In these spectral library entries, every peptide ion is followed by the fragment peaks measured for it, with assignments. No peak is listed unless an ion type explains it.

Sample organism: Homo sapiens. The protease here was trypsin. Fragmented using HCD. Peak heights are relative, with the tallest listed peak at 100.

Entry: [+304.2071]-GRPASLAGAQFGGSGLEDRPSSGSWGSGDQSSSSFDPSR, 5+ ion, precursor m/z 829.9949
120.080 : 30.0 imm(F)
145.060 : 7.9 int. GS
159.091 : 37.0 imm(W)
173.055 : 4.8 int. GD
175.119 : 19.5 y1
244.092 : 7.7 int. DQ
260.087 : 4.3 int. SGD
305.213 : 4.1 intact tag
317.108 : 5.1 int. GSGD
341.192 : 6.2 y3-H2O
342.176 : 11.9 y3-NH3
359.203 : 100.0 y3
474.229 : 14.7 y4
507.803 : 10.9 b8++
543.322 : 13.9 b9++
607.351 : 40.8 b10++
621.297 : 15.7 y5
680.885 : 10.3 b11++
708.329 : 21.9 y6
709.395 : 8.4 b12++
711.376 : 8.4 b19+++
711.709 : 13.9 b19+++ isotope
737.906 : 7.6 b13++
738.407 : 8.1 b13++ isotope
781.422 : 5.2 b14++
795.360 : 27.5 y7
809.932 : 11.1 b15++
820.754 : 7.8 b23+++
849.765 : 19.5 b24+++
850.099 : 41.7 b24+++ isotope
882.392 : 33.2 y8
911.791 : 11.7 b25+++
912.126 : 28.4 b25+++ isotope
930.798 : 12.0 b26+++
931.133 : 30.0 b26+++ isotope
959.808 : 7.0 b27+++
960.143 : 21.8 b27+++ isotope
969.424 : 35.8 y9
988.509 : 4.3 b18++
1017.159 : 11.7 b29+++
1017.492 : 29.8 b29+++ isotope
1080.456 : 6.5 y10-NH3
1097.481 : 7.4 y10
Certainty: 99%